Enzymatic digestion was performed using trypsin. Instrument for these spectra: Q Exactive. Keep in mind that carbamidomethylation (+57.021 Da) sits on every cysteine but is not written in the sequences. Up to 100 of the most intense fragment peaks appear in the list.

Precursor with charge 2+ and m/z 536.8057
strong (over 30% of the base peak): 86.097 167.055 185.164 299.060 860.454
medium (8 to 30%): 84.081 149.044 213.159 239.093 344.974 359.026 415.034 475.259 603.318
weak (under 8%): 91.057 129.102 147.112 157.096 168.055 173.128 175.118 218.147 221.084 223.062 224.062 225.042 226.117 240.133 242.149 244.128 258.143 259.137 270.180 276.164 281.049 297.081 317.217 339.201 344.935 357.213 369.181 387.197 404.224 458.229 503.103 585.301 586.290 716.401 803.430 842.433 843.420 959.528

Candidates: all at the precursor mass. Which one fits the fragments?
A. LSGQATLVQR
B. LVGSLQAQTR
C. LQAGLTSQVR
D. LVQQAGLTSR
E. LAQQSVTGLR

B
How many b and y ions match? 3 for A, 12 for B, 3 for C, 4 for D and 2 for E.

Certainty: 99%
Labelled peaks: {"y(1)": 175.12, "y(2)": 276.16, "y(3)": 404.22, "y(4)": 475.26, "y(5)": 603.32, "y(6)": 716.40, "y(7)": 803.43, "y(8)": 860.45, "y(9)": 959.53, "b(2)": 213.16, "b(3)": 270.18, "b(4)": 357.21, "y(2)-17": 259.14, "y(3)-17": 387.20, "y(4)-17": 458.23, "y(5)-18": 585.30, "y(5)-17": 586.29, "y(8)-17": 843.42, "b(4)-18": 339.20, "a(2)": 185.16, "int(VG-28)": 129.10, "int(VG)": 157.10, "int(VGS-18)": 226.12, "int(GSL-18)": 240.13, "int(LQ)": 242.15, "int(VGS)": 244.13, "int(GSL)": 258.14, "Imm-L/I": 86.10}